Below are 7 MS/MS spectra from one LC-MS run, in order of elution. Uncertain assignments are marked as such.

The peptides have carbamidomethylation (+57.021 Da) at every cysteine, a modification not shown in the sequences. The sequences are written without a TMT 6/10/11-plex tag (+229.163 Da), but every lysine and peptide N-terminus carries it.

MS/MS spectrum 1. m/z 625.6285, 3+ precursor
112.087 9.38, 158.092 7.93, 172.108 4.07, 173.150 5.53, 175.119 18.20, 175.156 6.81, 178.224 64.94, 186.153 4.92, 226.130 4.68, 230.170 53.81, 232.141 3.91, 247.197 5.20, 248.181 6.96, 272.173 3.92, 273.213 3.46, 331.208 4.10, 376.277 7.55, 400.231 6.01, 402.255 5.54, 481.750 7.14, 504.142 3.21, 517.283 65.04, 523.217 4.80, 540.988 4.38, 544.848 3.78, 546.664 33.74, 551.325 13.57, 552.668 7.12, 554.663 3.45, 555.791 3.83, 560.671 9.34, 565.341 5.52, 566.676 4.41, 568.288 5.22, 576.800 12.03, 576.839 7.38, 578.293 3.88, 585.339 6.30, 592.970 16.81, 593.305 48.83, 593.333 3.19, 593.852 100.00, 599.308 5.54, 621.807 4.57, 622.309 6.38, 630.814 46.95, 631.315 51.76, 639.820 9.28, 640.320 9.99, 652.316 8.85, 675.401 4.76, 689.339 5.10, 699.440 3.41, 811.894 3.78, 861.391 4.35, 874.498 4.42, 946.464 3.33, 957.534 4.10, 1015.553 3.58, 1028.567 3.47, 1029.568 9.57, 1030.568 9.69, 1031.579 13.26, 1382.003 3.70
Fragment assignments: 112.087 R-NH3 immonium | 158.092 y1-NH3 | 175.119 y1 | 230.170 intact tag | 232.141 y2 | 331.208 y3 | 400.231 y4-H3PO4 | 402.255 b2 | 481.750 y9-H3PO4++ | 517.283 b3 | 592.970 parent-H3PO4+++ | 630.814 y12-H3PO4++ | 631.315 y12-H3PO4++ 13C | 652.316 y6-H3PO4 | 689.339 b11++
Putative IDs:
- TADPSNPGRHDS[Phospho]VGR - high, 99%

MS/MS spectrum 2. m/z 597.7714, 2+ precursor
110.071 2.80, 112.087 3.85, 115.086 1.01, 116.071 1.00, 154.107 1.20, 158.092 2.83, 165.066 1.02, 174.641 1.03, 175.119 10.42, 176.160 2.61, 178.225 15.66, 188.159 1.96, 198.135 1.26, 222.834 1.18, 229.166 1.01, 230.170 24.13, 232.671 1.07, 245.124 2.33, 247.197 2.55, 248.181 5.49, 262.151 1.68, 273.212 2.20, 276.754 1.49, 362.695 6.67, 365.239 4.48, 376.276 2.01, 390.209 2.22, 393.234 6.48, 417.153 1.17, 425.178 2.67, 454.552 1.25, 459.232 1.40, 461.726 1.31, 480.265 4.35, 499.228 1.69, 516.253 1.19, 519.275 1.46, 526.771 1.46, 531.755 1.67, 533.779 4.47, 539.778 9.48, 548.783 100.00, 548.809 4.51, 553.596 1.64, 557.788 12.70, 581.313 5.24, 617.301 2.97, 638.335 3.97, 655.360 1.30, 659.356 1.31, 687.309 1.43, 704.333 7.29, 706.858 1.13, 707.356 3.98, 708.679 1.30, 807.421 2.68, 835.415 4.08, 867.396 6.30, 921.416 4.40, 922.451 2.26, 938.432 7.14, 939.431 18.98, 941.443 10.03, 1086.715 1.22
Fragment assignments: 112.087 R-NH3 immonium | 158.092 y1-NH3 | 175.119 y1 | 230.170 intact tag | 245.124 y2-NH3 | 262.151 y2 | 365.239 a1 | 390.209 y3 | 393.234 b1 | 459.232 y4-H3PO4 | 480.265 b2 | 516.253 y5-H3PO4 | 548.783 parent-H3PO4++ | 581.313 b3 | 617.301 y6-H3PO4 | 638.335 b4 | 704.333 y7-H3PO4 | 707.356 b5-H3PO4 | 835.415 b6-H3PO4 | 922.451 b7-H3PO4
Putative IDs:
- YSTGS[Phospho]QSR - high, 99%

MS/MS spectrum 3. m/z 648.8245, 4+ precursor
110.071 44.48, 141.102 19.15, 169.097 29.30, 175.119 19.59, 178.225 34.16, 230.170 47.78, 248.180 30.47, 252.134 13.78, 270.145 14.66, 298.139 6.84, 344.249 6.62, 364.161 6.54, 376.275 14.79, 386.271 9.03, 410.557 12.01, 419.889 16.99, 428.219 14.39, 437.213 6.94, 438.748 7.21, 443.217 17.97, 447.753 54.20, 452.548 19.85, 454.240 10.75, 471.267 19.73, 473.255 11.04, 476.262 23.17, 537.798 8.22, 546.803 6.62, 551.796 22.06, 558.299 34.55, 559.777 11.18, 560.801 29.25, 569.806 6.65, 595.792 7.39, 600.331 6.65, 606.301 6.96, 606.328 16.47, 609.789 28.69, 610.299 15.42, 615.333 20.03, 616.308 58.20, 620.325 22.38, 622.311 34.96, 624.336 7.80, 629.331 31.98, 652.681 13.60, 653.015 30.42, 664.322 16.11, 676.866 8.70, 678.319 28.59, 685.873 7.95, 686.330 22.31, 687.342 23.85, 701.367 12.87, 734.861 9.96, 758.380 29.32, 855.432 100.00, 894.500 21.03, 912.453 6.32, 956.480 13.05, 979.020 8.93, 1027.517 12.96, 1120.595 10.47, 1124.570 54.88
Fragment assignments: 110.071 H immonium | 141.102 internal-PA-CO | 169.097 internal-PA | 175.119 y1 | 230.170 intact tag | 252.134 internal-PAT-H2O | 270.145 internal-PAT | 298.139 internal-PAE | 364.161 internal-PEH | 386.271 b1 | 428.219 y8++ | 447.753 b7-H3PO4++ | 452.548 b10+++ | 454.240 y4-NH3 | 471.267 y4 | 558.299 y5 | 560.801 b9-H3PO4++ | 609.789 b9++ | 624.336 parent-H3PO4++++ | 629.331 b10-H3PO4++ | 678.319 b10++ | 685.873 b11-H3PO4++ | 687.342 y6 | 734.861 b11++ | 758.380 y7 | 855.432 y8 | 894.500 b7-H3PO4 | 956.480 y9 | 1027.517 y10 | 1120.595 b9-H3PO4 | 1124.570 y11
Putative IDs:
- RPASPSS[Phospho]PEHLPATPAESPAQR - low, 50%
- RPAS[Phospho]PSSPEHLPATPAESPAQR - low, 40%
- RPASPS[Phospho]SPEHLPATPAESPAQR - very low, 10%

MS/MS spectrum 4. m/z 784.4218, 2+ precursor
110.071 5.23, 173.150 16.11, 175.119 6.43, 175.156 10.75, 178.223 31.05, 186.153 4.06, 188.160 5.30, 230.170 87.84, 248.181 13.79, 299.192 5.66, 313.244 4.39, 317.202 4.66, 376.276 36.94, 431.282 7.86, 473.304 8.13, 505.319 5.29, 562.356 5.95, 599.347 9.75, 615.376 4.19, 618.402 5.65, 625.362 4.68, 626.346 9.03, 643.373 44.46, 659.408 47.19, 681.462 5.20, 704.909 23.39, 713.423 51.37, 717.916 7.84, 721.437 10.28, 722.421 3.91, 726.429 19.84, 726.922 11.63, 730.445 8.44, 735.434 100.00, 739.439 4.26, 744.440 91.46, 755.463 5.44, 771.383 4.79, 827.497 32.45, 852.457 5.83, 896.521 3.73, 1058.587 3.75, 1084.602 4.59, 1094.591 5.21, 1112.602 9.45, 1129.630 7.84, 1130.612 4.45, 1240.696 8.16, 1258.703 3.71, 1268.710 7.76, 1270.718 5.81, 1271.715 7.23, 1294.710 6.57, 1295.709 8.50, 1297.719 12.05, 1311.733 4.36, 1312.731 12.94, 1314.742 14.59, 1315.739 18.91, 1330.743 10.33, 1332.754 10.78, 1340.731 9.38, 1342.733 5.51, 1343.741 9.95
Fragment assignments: 230.170 intact tag | 317.202 b1 | 376.276 y1 | 473.304 b2 | 562.356 y2 | 643.373 b4-H3PO4 | 659.408 y3 | 713.423 y4-NH3 | 730.445 y4 | 735.434 parent-H3PO4++ | 827.497 y5 | 896.521 y6-H3PO4 | 1094.591 b8-H3PO4
Putative IDs:
- SRTS[Phospho]PAPWK - fairly high, 85%
- SRT[Phospho]SPAPWK - very low, 15%

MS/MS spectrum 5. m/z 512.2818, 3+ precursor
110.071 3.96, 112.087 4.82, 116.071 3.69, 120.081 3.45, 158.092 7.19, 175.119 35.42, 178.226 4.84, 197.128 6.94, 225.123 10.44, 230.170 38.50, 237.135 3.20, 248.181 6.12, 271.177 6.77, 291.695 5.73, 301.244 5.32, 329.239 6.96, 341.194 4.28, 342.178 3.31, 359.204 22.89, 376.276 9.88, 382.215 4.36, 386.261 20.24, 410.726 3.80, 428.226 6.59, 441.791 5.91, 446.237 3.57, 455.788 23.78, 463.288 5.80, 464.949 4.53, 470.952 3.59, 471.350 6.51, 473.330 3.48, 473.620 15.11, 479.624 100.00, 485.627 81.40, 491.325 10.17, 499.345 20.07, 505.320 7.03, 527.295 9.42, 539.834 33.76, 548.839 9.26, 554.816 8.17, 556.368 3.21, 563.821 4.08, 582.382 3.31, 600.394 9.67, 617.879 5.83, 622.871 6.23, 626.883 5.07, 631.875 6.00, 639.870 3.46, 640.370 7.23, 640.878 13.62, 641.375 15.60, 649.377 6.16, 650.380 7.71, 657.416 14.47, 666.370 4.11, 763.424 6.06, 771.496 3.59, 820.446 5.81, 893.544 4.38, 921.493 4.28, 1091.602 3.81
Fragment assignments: 112.087 R-NH3 immonium | 158.092 y1-NH3 | 175.119 y1 | 230.170 intact tag | 301.244 a1 | 329.239 b1 | 341.194 y3-H2O | 342.178 y3-NH3 | 359.204 y3 | 386.261 b2 | 428.226 y4-H3PO4 | 455.788 b7++ | 471.350 a3 | 479.624 parent-H3PO4+++ | 499.345 b3 | 505.320 b8++ | 527.295 y5-H3PO4 | 539.834 b9-H3PO4++ | 554.816 y11-H3PO4++ | 582.382 b4-H2O | 600.394 b4 | 631.875 b11-H3PO4++ | 657.416 b5 | 893.544 b7-NH3
Putative IDs:
- VGLTGPRVS[Phospho]PSR - high, 99%

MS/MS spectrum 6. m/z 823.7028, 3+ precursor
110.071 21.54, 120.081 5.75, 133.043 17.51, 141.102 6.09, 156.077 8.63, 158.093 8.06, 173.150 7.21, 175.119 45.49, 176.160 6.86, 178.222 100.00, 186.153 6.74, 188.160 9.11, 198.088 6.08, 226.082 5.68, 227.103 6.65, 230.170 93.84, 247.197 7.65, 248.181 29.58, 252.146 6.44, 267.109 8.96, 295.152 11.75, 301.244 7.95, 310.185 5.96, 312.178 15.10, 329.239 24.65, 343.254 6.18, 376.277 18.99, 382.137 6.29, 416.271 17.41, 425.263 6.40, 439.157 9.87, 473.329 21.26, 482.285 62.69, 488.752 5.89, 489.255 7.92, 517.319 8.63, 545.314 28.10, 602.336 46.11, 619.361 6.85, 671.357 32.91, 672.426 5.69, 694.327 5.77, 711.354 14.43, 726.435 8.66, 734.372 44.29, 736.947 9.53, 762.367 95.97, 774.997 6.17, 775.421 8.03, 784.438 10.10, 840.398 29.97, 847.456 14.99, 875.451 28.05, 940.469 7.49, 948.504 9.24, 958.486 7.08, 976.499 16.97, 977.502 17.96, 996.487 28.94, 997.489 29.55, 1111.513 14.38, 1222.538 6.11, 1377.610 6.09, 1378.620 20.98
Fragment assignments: 110.071 H immonium | 133.043 C(cam) immonium | 158.093 y1-NH3 | 175.119 y1 | 230.170 intact tag | 295.152 y2-NH3 | 301.244 a1 | 312.178 y2 | 329.239 b1 | 416.271 b2 | 425.263 y3 | 482.285 y4 | 517.319 a3 | 545.314 b3 | 602.336 b4 | 694.327 y6-NH3 | 711.354 y6 | 734.372 a5 | 762.367 b5 | 840.398 y7 | 847.456 a6 | 875.451 b6 | 948.504 a7 | 958.486 b7-H2O | 976.499 b7 | 977.502 b7 13C | 996.487 y9 | 997.489 y9 13C | 1111.513 y10 | 1222.538 y11-NH3
Putative IDs:
- VSEGCLTSS[Phospho]QDGVENDGLHR - medium, 70%
- VSEGCLTS[Phospho]SQDGVENDGLHR - very low, 25%

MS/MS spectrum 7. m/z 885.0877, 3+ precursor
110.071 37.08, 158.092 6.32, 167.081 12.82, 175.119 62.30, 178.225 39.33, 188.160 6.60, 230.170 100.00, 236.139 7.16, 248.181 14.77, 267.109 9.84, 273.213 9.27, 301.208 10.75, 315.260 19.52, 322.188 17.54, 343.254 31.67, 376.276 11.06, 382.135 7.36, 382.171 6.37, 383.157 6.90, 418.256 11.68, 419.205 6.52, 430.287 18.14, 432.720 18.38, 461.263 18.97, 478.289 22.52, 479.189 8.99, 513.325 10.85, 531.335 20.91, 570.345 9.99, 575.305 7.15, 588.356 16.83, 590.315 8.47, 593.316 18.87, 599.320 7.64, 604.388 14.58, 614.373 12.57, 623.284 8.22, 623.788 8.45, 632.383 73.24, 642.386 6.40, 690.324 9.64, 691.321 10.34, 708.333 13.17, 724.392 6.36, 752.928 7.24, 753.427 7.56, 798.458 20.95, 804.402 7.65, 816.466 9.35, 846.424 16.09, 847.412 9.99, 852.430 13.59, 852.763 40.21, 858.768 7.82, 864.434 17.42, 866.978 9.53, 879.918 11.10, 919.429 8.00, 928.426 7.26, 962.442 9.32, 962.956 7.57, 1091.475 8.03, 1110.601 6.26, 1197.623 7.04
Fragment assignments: 110.071 H immonium | 158.092 y1-NH3 | 175.119 y1 | 230.170 intact tag | 267.109 internal-HE | 315.260 a1 | 343.254 b1 | 382.135 internal-HED | 419.205 internal-DFR | 430.287 b2 | 432.720 y7++ | 461.263 y3-NH3 | 478.289 y3 | 513.325 b3-H2O | 531.335 b3 | 575.305 y4-H2O | 593.316 y4 | 604.388 a4 | 614.373 b4-H2O | 623.284 y10++ | 623.788 y10++ 13C | 632.383 b4 | 691.321 y5-NH3 | 724.392 b12-H3PO4++ | 798.458 b6-H2O | 816.466 b6 | 846.424 y7-H2O | 847.412 y7-NH3 | 852.430 parent-H3PO4+++ | 852.763 parent-H3PO4+++ 13C | 864.434 y7 | 962.442 y8-NH3 | 1091.475 y9-NH3 | 1110.601 b9-H2O | 1197.623 b10-H3PO4
Putative IDs:
- LSTTPSPTNS[Phospho]LHEDGVDDFRR - low, 50%
- LSTTPSPT[Phospho]NSLHEDGVDDFRR - very low, 30%
- LSTTPS[Phospho]PTNSLHEDGVDDFRR - very low, 20%

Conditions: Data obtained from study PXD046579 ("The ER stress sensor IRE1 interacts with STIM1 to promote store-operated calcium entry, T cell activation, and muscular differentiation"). Sample: Mus musculus. Phosphoproteomic comparison of IRE1 knockout mouse embryonic fibroblasts with knockout cells re-expressing HA-tagged IRE1, grown in 25 mM glucose medium. Biological replicates of both genotypes were TMT-labelled, pooled and analysed in a single multiplexed run after phosphopeptide enrichment. Experimental condition: strain: mouse embryonic fibroblasts; material: cells; medium: 25 mM glucose medium; extract: Fe-NTA phosphopeptide enrichment; mixed genotypes: IRE1 knockout and IRE1 knockout with IRE1-HA re-expression. Protease used: trypsin. Fragmentation was carried out by HCD, with Orbitrap Fusion Lumos as the instrument.